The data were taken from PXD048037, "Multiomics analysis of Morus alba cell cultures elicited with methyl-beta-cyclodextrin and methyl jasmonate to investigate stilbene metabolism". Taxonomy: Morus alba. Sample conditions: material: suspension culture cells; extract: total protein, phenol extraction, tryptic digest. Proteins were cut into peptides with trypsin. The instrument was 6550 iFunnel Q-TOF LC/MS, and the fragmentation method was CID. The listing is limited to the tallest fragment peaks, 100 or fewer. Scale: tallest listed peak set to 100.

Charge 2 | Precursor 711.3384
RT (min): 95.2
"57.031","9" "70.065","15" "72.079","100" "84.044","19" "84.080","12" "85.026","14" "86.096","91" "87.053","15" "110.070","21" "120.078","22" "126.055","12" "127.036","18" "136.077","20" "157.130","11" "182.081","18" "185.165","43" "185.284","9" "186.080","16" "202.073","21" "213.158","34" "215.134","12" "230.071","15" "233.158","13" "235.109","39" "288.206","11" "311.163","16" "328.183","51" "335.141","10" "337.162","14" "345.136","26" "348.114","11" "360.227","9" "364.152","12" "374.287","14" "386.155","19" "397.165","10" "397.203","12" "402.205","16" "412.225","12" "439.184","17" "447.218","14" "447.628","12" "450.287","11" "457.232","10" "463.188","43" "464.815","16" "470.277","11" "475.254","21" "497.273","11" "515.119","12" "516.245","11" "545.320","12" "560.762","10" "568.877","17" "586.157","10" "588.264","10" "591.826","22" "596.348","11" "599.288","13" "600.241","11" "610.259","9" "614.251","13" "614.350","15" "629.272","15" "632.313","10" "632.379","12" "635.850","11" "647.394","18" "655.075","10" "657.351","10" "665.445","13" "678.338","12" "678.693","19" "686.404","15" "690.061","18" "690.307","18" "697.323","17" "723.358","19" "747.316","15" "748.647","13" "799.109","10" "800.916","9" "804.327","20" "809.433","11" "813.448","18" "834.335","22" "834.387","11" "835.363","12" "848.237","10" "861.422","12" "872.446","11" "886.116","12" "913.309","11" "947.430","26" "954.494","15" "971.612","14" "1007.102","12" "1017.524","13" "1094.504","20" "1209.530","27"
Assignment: VLDFLSFHPESM, probability 99%
Theoretical neutral mass: 1420.6697 Da | Precursor mass error: -5.2 ppm | Bond coverage: 7 of 11 | Source protein: Catalase (A0A6G8IRL7) | Neutral mass: 1420.662 Da | Order not shown by the fragments: V1-L2, P9-M12
Assignments: 463.19 [y4] | 600.24 [y5] | 747.32 [y6] | 834.34 [y7] | 947.43 [y8] | 1094.50 [y9] | 1209.53 [y10] | 213.16 [b2] | 328.18 [b3] | 475.25 [b4] | 657.35 [b6-H2O] | 185.17 [a2] | 70.07 [imm P] | 72.08 [imm V] | 84.04 [imm E-H2O] | 86.10 [imm L/I] | 110.07 [imm H] | 120.08 [imm F]